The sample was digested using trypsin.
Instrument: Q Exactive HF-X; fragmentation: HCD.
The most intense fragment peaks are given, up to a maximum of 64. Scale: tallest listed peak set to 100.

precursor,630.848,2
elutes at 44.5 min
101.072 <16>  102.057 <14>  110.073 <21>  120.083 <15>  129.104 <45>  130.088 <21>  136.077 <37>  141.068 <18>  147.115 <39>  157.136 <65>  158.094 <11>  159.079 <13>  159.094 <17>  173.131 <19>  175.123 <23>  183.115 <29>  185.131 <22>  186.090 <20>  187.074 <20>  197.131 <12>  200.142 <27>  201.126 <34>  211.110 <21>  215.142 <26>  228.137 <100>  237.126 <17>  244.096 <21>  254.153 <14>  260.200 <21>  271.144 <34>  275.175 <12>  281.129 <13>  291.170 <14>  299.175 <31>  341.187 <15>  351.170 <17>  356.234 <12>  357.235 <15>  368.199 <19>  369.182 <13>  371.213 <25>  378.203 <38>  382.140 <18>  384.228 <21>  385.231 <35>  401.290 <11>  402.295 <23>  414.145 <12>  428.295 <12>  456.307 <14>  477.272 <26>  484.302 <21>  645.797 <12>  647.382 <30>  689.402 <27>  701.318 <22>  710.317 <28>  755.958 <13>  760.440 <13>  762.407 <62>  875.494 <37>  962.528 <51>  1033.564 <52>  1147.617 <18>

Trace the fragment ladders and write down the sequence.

With m/z 630.848 and charge 2+, the precursor has a neutral mass of 1259.681 Da.

y ladder (C-terminus first), start = water + proton (19.018):
y1 147.115: +128.097 = K
y3 291.170: +144.055 = a gap, perhaps G + S
y4 378.203: +87.033 = S
y5 477.272: +99.069 = V
y7 647.382: +170.110 = a gap, perhaps A + V, or G + L/I
y8 762.407: +115.025 = D
y9 875.494: +113.087 = L/I
y10 962.528: +87.034 = S
y11 1033.564: +71.036 = A
y12 1147.617: +114.053 = N
From the last y ion to the whole peptide (MH+): 113.07 = L/I

In the b series, reading runs from the N-terminus and begins at a proton (1.007):
b2 228.137: +227.130 = a gap, perhaps A + R, or L/I + N, or Q + V
b3 299.175: +71.038 = A

From these steps alone: LNASLD<170.110>VS<144.055>K. Any L could be I.

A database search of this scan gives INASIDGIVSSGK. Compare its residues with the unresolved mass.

The gap of 170.110 is GI, calculated 170.106.
The gap of 144.055 is SG, calculated 144.053.
Total: 1259.672 Da calculated, 1259.681 Da from the precursor.

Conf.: strong, 90%
Assignments: 228.137 -> b2; 762.407 -> y8; 1033.564 -> y11; 962.528 -> y10; 129.104 -> y1-H2O; 147.115 -> y1; 378.203 -> y4; 875.494 -> y9; 299.175 -> b3; 647.382 -> y7; 200.142 -> a2; 477.272 -> y5; 130.088 -> y1-NH3; 211.110 -> b2-NH3; 368.199 -> b4-H2O; 1147.617 -> y12; 291.170 -> y3; 369.182 -> b4-NH3